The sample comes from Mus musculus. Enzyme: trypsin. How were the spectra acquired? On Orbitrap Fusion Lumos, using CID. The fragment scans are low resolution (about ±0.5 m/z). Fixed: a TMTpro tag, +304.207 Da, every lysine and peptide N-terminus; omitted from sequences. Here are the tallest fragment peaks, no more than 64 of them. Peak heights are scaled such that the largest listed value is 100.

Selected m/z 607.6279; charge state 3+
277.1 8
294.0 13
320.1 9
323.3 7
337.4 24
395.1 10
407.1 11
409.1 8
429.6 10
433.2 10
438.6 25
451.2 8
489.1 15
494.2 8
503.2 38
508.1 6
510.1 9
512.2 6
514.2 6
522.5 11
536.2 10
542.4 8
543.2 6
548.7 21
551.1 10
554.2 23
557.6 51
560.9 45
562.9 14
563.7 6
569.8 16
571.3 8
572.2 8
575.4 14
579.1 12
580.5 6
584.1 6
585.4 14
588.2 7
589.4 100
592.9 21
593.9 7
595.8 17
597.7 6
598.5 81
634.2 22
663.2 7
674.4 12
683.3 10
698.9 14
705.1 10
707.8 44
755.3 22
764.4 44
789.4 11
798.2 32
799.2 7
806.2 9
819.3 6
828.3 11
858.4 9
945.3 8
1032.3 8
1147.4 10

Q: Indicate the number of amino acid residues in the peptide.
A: 12 residues in total.

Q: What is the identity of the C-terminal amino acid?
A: Residue: methionine (M).

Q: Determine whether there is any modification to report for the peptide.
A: Reportable modification: yes; oxidation on M12.

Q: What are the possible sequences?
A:
* QQLDSFDEFIQM[Oxidation]	confident, 99%

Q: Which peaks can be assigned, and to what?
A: 277.1 (y2-NH3) | 294.0 (y2) | 407.1 (y3) | 433.2 (b1) | 503.2 (b6-H2O^2+) | 512.2 (b6^2+) | 536.2 (y4-H2O) | 554.2 (y4) | 560.9 (b7-H2O^2+) | 569.8 (b7^2+) | 634.2 (b8^2+) | 674.4 (b3) | 683.3 (y5) | 698.9 (b9-H2O^2+) | 707.8 (b9^2+) | 755.3 (b10-H2O^2+) | 764.4 (b10^2+) | 789.4 (b4) | 798.2 (y6) | 799.2 (y6 13C) | 819.3 (b11-H2O^2+) | 828.3 (b11^2+) | 858.4 (b5-H2O) | 945.3 (y7) | 1032.3 (y8) | 1147.4 (y9)

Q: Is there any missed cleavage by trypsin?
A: No missed cleavages.

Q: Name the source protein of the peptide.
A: DNA-directed RNA polymerase II subunit RPB2 (Polr2b, Q8CFI7), residues 42 to 53.